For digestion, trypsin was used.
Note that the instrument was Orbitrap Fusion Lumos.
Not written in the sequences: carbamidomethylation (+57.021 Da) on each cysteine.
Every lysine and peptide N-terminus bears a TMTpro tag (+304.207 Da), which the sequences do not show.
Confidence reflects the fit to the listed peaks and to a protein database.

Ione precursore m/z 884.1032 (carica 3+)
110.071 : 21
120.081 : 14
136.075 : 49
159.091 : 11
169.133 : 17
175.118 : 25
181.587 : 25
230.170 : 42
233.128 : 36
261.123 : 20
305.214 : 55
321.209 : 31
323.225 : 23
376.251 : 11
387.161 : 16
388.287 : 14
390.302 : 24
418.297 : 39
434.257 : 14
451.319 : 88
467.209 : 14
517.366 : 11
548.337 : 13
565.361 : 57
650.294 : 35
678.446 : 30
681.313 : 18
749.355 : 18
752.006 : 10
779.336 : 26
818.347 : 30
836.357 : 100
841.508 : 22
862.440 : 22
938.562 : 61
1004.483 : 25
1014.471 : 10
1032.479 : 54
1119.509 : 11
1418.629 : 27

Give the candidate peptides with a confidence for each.
DDDEGPVSNQGYMPYLNK
Match confidence: firm, 99%

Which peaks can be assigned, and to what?
136.075	Y immonium
233.128	internal-PY-CO
261.123	internal-PY
305.214	cleaved tag
387.161	internal-SNQG
451.319	y1
548.337	y2-NH3
565.361	y2
650.294	b3
678.446	y3
779.336	b4
818.347	b5-H2O
836.357	b5
841.508	y4
938.562	y5
1004.483	a7
1014.471	b7-H2O
1032.479	b7
1119.509	b8
1418.629	b11

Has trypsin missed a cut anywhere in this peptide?
Missed cleavages: none.